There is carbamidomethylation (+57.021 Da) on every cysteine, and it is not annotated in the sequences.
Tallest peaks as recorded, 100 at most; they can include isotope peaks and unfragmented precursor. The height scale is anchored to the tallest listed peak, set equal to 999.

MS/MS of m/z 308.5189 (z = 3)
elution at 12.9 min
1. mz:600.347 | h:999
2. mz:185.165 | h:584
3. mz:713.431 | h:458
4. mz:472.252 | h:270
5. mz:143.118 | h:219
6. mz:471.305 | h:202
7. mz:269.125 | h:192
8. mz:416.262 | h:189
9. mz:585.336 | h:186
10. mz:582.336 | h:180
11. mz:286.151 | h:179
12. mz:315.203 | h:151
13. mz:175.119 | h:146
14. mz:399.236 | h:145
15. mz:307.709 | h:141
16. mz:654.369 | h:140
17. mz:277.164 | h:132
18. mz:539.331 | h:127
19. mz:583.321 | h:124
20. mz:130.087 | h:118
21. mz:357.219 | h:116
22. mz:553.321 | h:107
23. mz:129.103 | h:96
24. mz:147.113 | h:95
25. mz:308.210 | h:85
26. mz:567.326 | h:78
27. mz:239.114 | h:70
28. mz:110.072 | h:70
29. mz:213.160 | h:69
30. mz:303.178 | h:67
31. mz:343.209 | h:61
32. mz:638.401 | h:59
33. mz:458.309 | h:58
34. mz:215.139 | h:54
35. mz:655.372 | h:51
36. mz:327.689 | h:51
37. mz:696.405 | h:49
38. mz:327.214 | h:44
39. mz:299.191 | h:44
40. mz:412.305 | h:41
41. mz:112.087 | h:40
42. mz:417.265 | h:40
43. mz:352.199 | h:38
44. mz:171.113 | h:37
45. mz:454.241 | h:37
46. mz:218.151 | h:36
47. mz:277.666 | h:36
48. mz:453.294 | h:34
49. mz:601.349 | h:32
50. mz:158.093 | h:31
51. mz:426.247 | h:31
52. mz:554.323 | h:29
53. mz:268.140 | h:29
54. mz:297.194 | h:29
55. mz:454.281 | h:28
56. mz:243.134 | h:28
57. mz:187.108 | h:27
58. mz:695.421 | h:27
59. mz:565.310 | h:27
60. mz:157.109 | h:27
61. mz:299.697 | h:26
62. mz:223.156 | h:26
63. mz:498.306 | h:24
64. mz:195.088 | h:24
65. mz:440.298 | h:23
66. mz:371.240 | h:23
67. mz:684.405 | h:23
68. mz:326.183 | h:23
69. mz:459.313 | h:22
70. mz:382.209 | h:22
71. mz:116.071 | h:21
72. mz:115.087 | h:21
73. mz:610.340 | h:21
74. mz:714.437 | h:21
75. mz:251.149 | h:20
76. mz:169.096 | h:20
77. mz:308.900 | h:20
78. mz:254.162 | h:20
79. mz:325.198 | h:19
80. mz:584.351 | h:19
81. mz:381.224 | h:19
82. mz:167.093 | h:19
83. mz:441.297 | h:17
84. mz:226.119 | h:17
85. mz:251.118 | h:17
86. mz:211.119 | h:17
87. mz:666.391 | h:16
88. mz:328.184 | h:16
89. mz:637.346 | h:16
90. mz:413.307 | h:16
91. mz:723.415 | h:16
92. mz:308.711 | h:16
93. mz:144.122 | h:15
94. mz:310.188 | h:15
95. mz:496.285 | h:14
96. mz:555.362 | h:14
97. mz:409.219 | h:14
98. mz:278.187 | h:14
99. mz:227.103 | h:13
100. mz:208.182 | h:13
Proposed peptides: {"VGITHIQR": "firm, 99%"}
Elemental formula: C40H70N14O11; Cleavages seen: 5 of 7; From protein: Uncharacterized protein (VC_A0935, Q9KL14); Location: 108-115; Taxon: Vibrio cholerae; Neutral mass: 922.535 Da; Stretches of unproven order: V1-I3
Interpreted peaks:
110.072,imm. H
112.087,imm. R-NH3
129.103,a2
157.109,y1-H2O
158.093,y1-NH3
175.119,y1
277.164,y4++
277.666,y4++ M+1
286.151,y2-NH3
303.178,y2
327.689,y5++
399.236,y3-NH3
416.262,y3
417.265,y3 M+1
553.321,y4
554.323,y4 M+1
637.346,y5-NH3
654.369,y5
655.372,y5 M+1
Likely interfering peptide: IVIERPAK/3 at m/z 309.20, with y1 147.113, b2 213.160, y2 218.151, y3 315.203, y4 471.305, y5 600.347, y6 713.431

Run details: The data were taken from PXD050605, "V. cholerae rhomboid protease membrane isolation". The sample material stems from Vibrio cholerae O1 biovar El Tor str. N16961. Conditions of this sample: strain: N16961; material: membrane fraction; fraction: gel band 10. Digestion was done with trypsin. Measured on Orbitrap Fusion Lumos.